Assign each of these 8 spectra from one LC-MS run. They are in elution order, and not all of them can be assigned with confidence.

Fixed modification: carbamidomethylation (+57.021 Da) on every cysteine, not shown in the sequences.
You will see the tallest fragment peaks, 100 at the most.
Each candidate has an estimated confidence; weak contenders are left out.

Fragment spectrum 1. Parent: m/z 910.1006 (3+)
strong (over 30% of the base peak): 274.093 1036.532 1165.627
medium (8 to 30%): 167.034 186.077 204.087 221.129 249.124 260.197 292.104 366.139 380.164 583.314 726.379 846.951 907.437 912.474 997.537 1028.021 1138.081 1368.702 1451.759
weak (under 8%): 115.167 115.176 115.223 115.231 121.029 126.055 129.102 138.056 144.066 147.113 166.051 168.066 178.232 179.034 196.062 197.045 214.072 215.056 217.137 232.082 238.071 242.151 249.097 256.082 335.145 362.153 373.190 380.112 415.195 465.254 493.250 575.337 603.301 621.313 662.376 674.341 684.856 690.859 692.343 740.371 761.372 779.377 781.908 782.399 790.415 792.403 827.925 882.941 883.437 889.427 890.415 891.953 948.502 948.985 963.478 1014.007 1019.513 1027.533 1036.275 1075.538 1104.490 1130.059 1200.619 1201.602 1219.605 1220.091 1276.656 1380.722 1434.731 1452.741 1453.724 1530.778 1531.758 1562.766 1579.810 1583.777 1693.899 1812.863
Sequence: TFMLQASQPAPTHSSLDIK, carrying O-linked sugar of composition HexNAc1Hex1NeuAc1 (+656.228 Da) at an undetermined site
Match confidence: 0.90
Neutral mass: 2727.280 Da
Matched peaks: 147.113 y1 | 260.197 y2 | 575.337 y5 | 662.376 y6 | 997.537 y9 | 1165.627 y11 | 583.314 y11++ | 1380.722 y13 | 690.859 y13++ | 1451.759 y14 | 726.379 y14++ | 1579.810 y15 | 790.415 y15++ | 846.951 y16++ | 912.474 y17++ | 249.124 b2 | 380.164 b3 | 493.250 b4 | 621.313 b5 | 692.343 b6 | 779.377 b7 | 907.437 b8 | 1075.538 b10 | 1812.863 b17 | 963.478 b18++ | 129.102 y1-H2O | 782.399 y7-NH3 | 1276.656 y12-NH3 | 1434.731 y14-NH3 | 362.153 b3-H2O | 603.301 b5-H2O | 674.341 b6-H2O | 761.372 b7-H2O | 889.427 b8-H2O | 890.415 b8-NH3 | 221.129 a2 | 465.254 a4 | 138.056 ox HexNAc fragment | 144.066 ox HexNAc fragment | 168.066 ox HexNAc-2H2O | 186.077 ox HexNAc-H2O | 204.087 ox HexNAc | 274.093 ox NeuAc-H2O | 292.104 ox NeuAc | 366.139 ox HexHexNAc | 1036.532 Y0++ | 1138.081 Y1++ | 242.151 int. LQ | 373.190 int. MLQ | 415.195 int. QASQ

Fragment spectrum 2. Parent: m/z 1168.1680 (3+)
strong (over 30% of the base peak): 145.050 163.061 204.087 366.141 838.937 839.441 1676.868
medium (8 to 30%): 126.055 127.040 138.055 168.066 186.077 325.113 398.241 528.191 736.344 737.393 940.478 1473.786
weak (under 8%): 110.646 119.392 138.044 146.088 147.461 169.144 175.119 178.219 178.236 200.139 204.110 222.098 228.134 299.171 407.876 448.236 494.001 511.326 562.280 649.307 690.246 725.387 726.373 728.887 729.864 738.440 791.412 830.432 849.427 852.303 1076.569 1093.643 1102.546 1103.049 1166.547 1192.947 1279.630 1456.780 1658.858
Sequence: NLAVLN[+2026.6870]LSSNCLR at M+2
Match confidence: 0.90
Share of listed intensity explained: 65%; Backbone bonds with an ion: 10 of 12; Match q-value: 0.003; Neutral mass: 3501.482 Da (M+2 peak); Order not shown by the fragments: N1-L2, C11-L12
Matched peaks: 175.119 y1 | 448.236 y3 | 562.280 y4 | 649.307 y5 | 736.344 y6 | 849.427 y7 | 1076.569 y9 | 228.134 b2 | 299.171 b3 | 398.241 b4 | 511.326 b5 | 200.139 a2 | 138.055 ox HexNAc fragment | 168.066 ox HexNAc-2H2O | 186.077 ox HexNAc-H2O | 204.087 ox HexNAc | 366.141 ox HexHexNAc | 528.191 ox Hex2HexNAc | 737.393 Y0++ | 838.937 Y1++ | 940.478 Y2++ | 1102.546 Y4++ | 1473.786 Y0 | 1676.868 Y1 | 839.441 Y1++ isotope | 1103.049 Y4++ isotope

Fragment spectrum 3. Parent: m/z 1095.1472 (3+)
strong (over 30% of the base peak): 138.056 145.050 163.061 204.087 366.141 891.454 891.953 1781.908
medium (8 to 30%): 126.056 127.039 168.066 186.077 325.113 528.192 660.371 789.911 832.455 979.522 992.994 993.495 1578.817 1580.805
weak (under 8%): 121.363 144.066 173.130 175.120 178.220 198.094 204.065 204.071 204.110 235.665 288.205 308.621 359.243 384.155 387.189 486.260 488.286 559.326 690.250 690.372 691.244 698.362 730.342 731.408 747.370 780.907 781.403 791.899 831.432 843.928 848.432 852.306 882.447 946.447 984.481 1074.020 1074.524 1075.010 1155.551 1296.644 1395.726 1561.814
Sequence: SLGEVN[+1704.6347]FTATAEALR
Match confidence: 0.90
Share of listed intensity explained: 69%; Backbone bonds with an ion: 11 of 14; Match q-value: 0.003; Neutral mass: 3282.420 Da; Order not shown by the fragments: S1-E4
Matched peaks: 175.120 y1 | 288.205 y2 | 359.243 y3 | 488.286 y4 | 559.326 y5 | 660.371 y6 | 731.408 y7 | 832.455 y8 | 979.522 y9 | 387.189 b4 | 486.260 b5 | 747.370 b7 | 848.432 b8 | 730.342 b7-NH3 | 1074.524 b11-NH3 | 173.130 a2 | 138.056 ox HexNAc fragment | 144.066 ox HexNAc fragment | 168.066 ox HexNAc-2H2O | 186.077 ox HexNAc-H2O | 204.087 ox HexNAc | 366.141 ox HexHexNAc | 528.192 ox Hex2HexNAc | 789.911 Y0++ | 891.454 Y1++ | 992.994 Y2++ | 1074.020 Y3++ | 1578.817 Y0 | 1781.908 Y1 | 891.953 Y1++ isotope | 993.495 Y2++ isotope

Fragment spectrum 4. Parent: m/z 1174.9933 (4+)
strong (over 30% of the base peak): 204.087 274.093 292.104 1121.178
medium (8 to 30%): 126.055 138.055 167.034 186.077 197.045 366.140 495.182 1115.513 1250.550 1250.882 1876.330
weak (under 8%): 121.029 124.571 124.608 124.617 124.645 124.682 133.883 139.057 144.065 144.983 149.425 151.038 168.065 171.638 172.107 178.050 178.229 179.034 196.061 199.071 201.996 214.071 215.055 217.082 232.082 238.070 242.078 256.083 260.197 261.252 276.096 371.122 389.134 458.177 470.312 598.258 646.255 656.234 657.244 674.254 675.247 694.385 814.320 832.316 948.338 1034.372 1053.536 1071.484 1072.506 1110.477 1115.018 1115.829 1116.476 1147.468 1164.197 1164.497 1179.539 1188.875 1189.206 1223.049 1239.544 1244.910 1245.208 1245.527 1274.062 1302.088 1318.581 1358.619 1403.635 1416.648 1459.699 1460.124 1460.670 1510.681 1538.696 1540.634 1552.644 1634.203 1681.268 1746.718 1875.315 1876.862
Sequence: unassigned
Neutral mass: 4695.944 Da

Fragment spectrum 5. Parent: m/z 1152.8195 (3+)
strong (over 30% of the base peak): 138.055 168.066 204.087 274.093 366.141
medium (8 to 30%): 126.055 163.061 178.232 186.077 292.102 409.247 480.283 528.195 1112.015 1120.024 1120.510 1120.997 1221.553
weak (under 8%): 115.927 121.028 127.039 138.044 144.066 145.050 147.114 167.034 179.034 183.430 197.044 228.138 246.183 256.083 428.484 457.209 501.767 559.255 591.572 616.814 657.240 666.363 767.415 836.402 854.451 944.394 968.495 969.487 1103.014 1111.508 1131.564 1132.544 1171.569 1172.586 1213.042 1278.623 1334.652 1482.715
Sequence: INNDFNNEFYNSTWAYVK plus an N-glycan near 1216 Da; its composition is open, taking the precursor as the M+1 isotope peak
Match confidence: 0.90
Neutral mass: 3455.437 Da
Matched peaks: 147.114 y1 | 246.183 y2 | 409.247 y3 | 480.283 y4 | 666.363 y5 | 767.415 y6 | 854.451 y7 | 968.495 y8 | 1131.564 y9 | 1278.623 y10 | 228.138 b2 | 457.209 b4 | 138.055 ox HexNAc fragment | 144.066 ox HexNAc fragment | 168.066 ox HexNAc-2H2O | 186.077 ox HexNAc-H2O | 204.087 ox HexNAc | 366.141 ox HexHexNAc | 528.195 ox Hex2HexNAc | 1120.024 Y0++ | 1221.553 Y1++

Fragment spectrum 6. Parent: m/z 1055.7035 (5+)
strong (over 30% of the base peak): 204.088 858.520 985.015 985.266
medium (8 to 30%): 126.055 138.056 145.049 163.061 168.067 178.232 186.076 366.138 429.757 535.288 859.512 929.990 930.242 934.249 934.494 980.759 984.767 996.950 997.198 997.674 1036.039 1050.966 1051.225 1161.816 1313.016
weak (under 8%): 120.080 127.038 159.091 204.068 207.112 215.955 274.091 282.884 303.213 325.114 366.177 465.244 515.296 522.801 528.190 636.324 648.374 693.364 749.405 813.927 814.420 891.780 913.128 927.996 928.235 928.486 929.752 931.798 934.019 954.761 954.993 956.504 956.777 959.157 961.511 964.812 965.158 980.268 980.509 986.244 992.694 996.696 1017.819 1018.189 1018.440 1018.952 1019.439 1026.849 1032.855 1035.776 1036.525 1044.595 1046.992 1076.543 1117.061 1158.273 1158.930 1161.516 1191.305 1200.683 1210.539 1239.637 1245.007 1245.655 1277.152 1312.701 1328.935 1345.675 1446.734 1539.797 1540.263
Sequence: DIHVVHFHGQTLLEN[+1540.5285]GTQQHQLGVWPLLPGSFK at M+1
Match confidence: 0.90
Share of listed intensity explained: 47%; Backbone bonds with an ion: 10 of 32; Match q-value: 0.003; Neutral mass: 5273.481 Da (M+1 peak); Order not shown by the fragments: D1-H3, V5-T11, N15-L22, G23-V24, P26-L27, P29-K33
Matched peaks: 535.288 y5 | 648.374 y6 | 858.520 y8 | 429.757 y8++ | 1044.595 y9 | 522.801 y9++ | 1200.683 y11 | 366.177 b3 | 465.244 b4 | 636.324 b11++ | 749.405 b13++ | 813.927 b14++ | 959.157 b25+++ | 138.056 ox HexNAc fragment | 168.067 ox HexNAc-2H2O | 186.076 ox HexNAc-H2O | 204.088 ox HexNAc | 366.138 ox HexHexNAc | 528.190 ox Hex2HexNAc | 984.767 Y1++++ | 1245.007 Y0+++ | 1312.701 Y1+++ | 120.080 Imm-F | 159.091 Imm-W | 985.015 Y1++++ isotope | 985.266 Y1++++ 2nd isotope

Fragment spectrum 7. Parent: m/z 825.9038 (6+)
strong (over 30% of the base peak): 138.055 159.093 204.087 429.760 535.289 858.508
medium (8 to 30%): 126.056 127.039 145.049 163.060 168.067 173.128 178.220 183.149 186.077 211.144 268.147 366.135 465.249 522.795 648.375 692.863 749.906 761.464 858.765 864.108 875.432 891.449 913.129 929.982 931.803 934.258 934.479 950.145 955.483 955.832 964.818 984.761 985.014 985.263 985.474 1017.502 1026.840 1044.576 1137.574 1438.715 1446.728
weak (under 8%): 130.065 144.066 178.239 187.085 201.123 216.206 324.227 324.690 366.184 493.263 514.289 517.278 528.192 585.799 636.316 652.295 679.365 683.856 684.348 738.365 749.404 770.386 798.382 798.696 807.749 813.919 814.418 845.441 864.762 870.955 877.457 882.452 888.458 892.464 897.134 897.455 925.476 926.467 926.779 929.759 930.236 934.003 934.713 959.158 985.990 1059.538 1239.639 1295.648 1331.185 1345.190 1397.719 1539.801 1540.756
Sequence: DIHVVHFHGQTLLEN[+1216.4229]GTQQHQLGVWPLLPGSFK at M+1
Match confidence: 0.90
Share of listed intensity explained: 63%; Backbone bonds with an ion: 15 of 32; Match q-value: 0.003; Neutral mass: 4949.379 Da (M+1 peak); Order not shown by the fragments: D1-H3, V5-H8, G9-Q10, G16-G23, P29-K33
Matched peaks: 535.289 y5 | 268.147 y5++ | 648.375 y6 | 324.690 y6++ | 761.464 y7 | 858.508 y8 | 429.760 y8++ | 1044.576 y9 | 522.795 y9++ | 366.184 b3 | 465.249 b4 | 493.263 b8++ | 585.799 b10++ | 636.316 b11++ | 692.863 b12++ | 749.404 b13++ | 813.919 b14++ | 870.955 b15++ | 1295.648 b23++ | 864.108 b23+++ | 1345.190 b24++ | 897.134 b24+++ | 959.158 b25+++ | 517.278 y5-H2O | 514.289 y9-NH3++ | 683.856 b12-H2O++ | 684.348 b12-NH3++ | 1137.574 b20-H2O++ | 201.123 a2 | 138.055 ox HexNAc fragment | 144.066 ox HexNAc fragment | 168.067 ox HexNAc-2H2O | 186.077 ox HexNAc-H2O | 204.087 ox HexNAc | 366.135 ox HexHexNAc | 528.192 ox Hex2HexNAc | 934.003 Y0++++ | 984.761 Y1++++ | 183.149 int. PL-CO | 211.144 int. PL | 324.227 int. PLL | 159.093 Imm-W | 749.906 b13++ isotope | 814.418 b14++ isotope | 934.258 Y0++++ isotope | 985.014 Y1++++ isotope | 985.263 Y1++++ 2nd isotope

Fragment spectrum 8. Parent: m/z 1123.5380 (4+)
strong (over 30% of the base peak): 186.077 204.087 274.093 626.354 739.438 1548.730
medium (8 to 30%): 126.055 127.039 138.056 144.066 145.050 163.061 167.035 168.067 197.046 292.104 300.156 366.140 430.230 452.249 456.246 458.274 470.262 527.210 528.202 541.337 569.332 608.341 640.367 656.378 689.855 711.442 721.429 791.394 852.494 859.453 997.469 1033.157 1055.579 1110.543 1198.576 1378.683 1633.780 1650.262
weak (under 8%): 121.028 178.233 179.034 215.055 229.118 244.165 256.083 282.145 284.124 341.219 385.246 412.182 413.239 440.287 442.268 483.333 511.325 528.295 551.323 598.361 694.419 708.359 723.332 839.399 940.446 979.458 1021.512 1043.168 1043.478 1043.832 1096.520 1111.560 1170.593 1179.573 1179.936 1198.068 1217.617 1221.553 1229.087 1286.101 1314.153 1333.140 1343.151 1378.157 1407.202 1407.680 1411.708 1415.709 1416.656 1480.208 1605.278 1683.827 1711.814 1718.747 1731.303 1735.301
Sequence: unknown
Neutral mass: 4490.123 Da

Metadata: The protease here was trypsin. The fragmentation method was HCD, and the measurements were made on Orbitrap Fusion Lumos.